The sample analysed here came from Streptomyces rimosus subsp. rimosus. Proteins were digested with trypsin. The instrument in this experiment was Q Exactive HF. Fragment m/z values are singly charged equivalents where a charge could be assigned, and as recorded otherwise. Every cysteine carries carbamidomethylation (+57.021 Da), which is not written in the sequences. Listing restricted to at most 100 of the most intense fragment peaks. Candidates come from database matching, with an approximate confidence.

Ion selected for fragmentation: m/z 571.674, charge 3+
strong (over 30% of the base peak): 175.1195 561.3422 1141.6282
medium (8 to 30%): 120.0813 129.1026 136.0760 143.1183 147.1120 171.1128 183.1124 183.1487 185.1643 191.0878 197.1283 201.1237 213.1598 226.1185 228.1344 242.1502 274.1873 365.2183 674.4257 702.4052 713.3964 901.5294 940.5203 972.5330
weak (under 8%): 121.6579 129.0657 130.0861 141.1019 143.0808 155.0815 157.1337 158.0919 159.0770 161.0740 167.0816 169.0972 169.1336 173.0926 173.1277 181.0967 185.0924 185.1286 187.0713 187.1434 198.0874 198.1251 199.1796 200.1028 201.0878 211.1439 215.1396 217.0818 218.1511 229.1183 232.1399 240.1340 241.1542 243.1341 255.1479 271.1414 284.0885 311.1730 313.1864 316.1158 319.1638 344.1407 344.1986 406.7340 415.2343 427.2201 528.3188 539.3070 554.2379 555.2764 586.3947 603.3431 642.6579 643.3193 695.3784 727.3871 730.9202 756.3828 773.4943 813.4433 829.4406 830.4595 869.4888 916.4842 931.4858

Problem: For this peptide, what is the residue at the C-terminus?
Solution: Lysine [K].

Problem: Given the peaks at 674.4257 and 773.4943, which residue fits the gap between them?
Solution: A difference of 99.0686 is observed; it matches valine (V), residue mass 99.0684.

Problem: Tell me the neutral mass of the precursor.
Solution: 1712.000 Da, obtained as 3 × (m/z − 1.00728).

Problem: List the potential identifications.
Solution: KQATVAGGVGAVLPVFAK, 99%

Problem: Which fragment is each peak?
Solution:
y1: 147.1120
y2: 218.1511
y3: 365.2183
y3++: 183.1124
y5: 561.3422
y6: 674.4257
y7: 773.4943
b5: 528.3188
b8: 713.3964
b9++: 406.7340
b10: 869.4888
b11: 940.5203
y1-H2O: 129.1026
y1-NH3: 130.0861
y2-NH3: 201.1237
b2-NH3: 240.1340
b3-NH3: 311.1730
b8-H2O: 695.3784
int VAG: 228.1344
int GGVG: 271.1414
int PVF: 344.1986
int PVFA: 415.2343
Imm-F: 120.0813

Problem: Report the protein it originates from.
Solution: (S)-3-amino-2-methylpropionate transaminase (gabT, A0ABY3YZA6), residues 32 to 49.

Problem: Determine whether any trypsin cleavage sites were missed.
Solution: 1; cleavage was missed after K1.